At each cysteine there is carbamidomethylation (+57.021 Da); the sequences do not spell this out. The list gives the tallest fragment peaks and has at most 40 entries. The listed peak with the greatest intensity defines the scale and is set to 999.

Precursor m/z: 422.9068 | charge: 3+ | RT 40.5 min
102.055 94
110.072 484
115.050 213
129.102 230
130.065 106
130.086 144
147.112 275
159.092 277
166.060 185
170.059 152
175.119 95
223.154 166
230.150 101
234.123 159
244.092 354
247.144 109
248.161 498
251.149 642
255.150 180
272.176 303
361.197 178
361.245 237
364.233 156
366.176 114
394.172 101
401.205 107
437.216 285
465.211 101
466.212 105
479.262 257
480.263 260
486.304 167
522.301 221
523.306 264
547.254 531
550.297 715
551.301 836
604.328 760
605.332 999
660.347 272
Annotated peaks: 147.112 -> y1 +K, 248.161 -> y2 +T, 361.245 -> y3 +L, 604.328 -> y6 +GGE, 251.149 -> b2 +IH, 364.233 -> b3 +L, 479.262 -> b4 +D, 550.297 -> b5 +A, 129.102 -> y1-18, 130.086 -> y1-17, 230.150 -> y2-18, 223.154 -> a2, 522.301 -> a5, 244.092 -> internal-GGE, 366.176 -> internal-HLD, 437.216 -> internal-HLDA, 102.055 -> Imm-E, 110.072 -> Imm-H
Candidate: IHLDALGGELTK (confidence 99%)
Modified residues: none
Molecular formula: C56H95N15O18
Monoisotopic mass: 1265.6980 Da
Precursor mass error: +0.5 ppm
Intensity explained: 50%
Measured neutral mass: 1265.699 Da
Order taken from the database: I1-H2, G7-E9

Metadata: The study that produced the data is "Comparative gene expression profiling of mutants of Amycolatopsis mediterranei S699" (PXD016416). Species sampled: Amycolatopsis mediterranei S699. Conditions of this sample: material: cells. Protease: trypsin. Which instrument? Q Exactive.